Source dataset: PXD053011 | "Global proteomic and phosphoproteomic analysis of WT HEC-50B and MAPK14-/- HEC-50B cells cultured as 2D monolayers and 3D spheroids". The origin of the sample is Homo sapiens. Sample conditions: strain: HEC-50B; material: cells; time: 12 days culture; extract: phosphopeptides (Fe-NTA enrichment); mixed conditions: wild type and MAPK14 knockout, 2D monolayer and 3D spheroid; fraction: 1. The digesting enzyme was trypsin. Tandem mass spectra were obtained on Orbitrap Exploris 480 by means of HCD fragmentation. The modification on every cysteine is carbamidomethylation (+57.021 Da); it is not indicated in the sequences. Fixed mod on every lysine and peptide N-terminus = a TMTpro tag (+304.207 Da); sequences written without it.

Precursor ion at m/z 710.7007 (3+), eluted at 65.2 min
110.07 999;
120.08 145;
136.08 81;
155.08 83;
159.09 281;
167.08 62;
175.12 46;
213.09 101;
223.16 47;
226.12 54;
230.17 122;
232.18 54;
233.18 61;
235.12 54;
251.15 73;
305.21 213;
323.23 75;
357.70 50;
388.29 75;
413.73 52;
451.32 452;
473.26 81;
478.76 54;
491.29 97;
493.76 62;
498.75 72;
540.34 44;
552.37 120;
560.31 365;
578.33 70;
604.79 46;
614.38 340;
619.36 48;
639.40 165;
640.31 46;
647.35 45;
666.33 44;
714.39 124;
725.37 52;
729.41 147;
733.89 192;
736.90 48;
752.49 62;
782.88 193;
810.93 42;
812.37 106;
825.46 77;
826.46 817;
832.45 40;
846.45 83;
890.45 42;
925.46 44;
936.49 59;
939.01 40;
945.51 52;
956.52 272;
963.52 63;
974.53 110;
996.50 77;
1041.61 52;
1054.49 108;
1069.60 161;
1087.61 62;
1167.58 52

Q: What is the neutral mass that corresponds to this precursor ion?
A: Mass (neutral) 2129.080 Da, computed as (m/z − 1.00728) × 3.

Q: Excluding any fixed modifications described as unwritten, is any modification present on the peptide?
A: Yes, the peptide has phosphorylation on S2.

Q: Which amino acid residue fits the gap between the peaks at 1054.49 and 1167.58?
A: Peak-to-peak difference 113.09; matches leucine or isoleucine (L/I), residue mass 113.08.

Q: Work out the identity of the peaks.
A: imm(H) at 110.07 | y4 at 826.46 | y1 at 451.32 | b2-H3PO4 at 560.31 | y2 at 614.38 | imm(W) at 159.09 | b6-H3PO4 at 956.52 | intact tag at 305.21 | b7-H3PO4 at 1069.60 | y3 at 729.41 | b4-H3PO4 at 714.39 | b6 at 1054.49 | b4 at 812.37 | PD internal at 213.09 | b1 at 491.29 | PG internal at 155.08 | y5-H2O++ at 473.26 | imm(Y) at 136.08 | LH internal at 251.15 | y5 at 963.52 | HP internal at 235.12 | b7 at 1167.58 | y5-H2O at 945.51 | y4++ at 413.73 | y10++ at 736.90 | LH-CO internal at 223.16 | PGLELH internal at 647.35

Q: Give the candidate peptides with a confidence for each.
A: WS(ph)PGLELHPDYK
Posterior probability: 99%